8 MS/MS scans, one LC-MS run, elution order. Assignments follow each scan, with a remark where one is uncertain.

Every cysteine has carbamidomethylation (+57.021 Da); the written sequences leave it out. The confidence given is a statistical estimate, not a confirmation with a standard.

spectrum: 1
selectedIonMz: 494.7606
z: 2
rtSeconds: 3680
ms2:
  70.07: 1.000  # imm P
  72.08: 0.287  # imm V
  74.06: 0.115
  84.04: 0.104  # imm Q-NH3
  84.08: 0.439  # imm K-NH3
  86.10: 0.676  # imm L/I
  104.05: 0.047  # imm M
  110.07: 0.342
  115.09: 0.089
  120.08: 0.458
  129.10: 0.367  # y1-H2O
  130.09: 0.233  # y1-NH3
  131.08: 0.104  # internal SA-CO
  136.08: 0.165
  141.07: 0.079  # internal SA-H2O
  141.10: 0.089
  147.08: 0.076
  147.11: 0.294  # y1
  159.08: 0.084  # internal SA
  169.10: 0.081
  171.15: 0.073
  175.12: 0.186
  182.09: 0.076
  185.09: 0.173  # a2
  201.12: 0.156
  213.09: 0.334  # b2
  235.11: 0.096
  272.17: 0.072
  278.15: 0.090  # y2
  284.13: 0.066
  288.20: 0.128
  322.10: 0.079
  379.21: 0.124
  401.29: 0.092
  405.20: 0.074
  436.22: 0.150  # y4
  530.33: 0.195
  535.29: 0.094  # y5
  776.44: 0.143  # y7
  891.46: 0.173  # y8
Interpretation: PDLQVSAMK
ID confidence: 99%
Not ruled out: none close

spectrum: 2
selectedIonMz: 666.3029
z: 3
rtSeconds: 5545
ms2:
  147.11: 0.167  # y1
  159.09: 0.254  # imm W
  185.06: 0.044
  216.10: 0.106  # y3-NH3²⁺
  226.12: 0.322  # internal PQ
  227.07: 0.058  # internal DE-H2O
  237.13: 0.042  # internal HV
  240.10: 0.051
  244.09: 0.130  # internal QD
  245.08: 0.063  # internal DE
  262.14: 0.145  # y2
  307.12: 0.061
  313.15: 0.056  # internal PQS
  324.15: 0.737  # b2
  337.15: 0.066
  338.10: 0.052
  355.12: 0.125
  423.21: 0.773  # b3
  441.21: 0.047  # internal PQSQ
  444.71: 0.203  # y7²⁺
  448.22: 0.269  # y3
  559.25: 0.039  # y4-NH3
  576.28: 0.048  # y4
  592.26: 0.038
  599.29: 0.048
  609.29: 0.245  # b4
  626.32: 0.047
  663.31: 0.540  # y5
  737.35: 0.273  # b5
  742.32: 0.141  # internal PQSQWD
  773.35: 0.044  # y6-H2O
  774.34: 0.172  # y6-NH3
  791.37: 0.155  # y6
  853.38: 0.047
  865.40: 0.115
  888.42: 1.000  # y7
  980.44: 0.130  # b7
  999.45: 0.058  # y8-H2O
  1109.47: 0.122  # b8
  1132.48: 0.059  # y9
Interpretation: WHVWQQDEPQSQWDK
ID confidence: 99%
Not ruled out: none close

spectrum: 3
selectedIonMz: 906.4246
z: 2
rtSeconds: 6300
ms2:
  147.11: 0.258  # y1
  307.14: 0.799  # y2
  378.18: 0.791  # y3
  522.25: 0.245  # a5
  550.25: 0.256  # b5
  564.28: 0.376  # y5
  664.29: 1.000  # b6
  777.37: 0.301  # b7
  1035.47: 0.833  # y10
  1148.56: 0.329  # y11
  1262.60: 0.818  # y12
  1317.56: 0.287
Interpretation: AN(-17.03)LMHNLGGEEVSVACK
ID confidence: 35%
Not ruled out: none close

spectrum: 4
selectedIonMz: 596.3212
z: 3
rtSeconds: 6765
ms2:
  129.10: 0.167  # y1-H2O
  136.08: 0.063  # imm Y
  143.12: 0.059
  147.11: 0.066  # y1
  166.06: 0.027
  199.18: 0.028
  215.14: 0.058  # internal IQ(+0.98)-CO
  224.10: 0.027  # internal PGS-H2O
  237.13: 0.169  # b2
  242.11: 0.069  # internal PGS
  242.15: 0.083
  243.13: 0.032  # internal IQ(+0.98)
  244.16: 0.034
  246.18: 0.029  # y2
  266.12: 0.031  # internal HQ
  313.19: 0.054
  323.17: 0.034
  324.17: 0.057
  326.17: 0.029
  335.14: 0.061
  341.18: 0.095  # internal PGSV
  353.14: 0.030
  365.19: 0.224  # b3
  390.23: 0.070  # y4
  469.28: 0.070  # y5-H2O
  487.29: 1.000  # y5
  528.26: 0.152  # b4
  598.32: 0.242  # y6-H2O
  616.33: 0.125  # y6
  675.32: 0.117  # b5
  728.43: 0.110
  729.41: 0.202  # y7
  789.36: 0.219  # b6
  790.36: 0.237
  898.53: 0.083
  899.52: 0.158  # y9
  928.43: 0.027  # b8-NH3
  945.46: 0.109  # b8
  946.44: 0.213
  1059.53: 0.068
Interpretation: VHQYFNVGLIQ(+0.98)PGSVK
ID confidence: 50%
Not ruled out: VHQYFN(+0.98)VGLIQPGSVK (45%)
Too few site-determining ions to place the modification firmly.

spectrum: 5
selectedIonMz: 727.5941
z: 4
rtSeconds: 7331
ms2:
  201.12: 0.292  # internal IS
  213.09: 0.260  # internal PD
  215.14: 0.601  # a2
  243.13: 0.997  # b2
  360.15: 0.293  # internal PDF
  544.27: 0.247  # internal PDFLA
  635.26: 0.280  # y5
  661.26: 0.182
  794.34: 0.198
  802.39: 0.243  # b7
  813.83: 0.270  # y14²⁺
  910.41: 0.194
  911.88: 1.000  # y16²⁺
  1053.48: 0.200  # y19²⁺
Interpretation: LEISPDFLAVPVGGHENSHCICGNER
ID confidence: 60%
Not ruled out: none close

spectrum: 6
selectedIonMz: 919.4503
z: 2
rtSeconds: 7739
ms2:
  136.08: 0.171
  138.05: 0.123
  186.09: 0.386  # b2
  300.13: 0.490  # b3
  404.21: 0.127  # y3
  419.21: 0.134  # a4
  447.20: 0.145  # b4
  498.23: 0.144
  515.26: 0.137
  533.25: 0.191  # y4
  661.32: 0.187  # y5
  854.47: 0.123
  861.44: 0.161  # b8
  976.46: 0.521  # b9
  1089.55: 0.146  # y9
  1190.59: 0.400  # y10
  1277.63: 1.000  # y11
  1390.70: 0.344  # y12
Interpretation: ANNFLSTIDSLQEQEK isolated at M+1
ID confidence: 99%
Not ruled out: none close

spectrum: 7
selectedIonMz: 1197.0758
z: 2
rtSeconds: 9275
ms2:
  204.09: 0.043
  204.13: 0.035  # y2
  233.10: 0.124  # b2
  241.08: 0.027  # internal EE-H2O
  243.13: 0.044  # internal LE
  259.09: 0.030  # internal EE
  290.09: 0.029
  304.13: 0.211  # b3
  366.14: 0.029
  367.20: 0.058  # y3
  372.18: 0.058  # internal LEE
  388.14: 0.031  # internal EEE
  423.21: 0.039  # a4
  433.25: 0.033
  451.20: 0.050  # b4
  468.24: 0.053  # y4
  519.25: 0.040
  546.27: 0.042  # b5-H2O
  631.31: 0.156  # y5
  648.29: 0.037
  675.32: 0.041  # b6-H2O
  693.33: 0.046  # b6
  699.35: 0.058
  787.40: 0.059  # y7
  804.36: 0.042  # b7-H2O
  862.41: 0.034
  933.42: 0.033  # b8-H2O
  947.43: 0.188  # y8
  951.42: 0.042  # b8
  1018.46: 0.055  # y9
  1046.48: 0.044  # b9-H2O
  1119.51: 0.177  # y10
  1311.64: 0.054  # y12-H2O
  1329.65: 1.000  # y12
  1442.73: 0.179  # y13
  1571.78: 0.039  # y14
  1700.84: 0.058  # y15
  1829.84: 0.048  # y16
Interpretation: TMAFLEEELPITACGVYTYGK
ID confidence: 99%
Not ruled out: none close

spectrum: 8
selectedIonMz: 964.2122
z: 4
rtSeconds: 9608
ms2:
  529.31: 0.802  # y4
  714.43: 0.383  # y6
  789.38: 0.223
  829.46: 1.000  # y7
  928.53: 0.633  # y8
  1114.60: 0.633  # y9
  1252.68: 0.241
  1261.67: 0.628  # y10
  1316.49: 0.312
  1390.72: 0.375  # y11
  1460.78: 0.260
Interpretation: GMEEYLSPVHLCTTWESSSGIVEFWVN(+0.98)GKPWVK
ID confidence: 60%
Not ruled out: none close

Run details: Digestion: trypsin. Instrument of acquisition: Q Exactive Plus.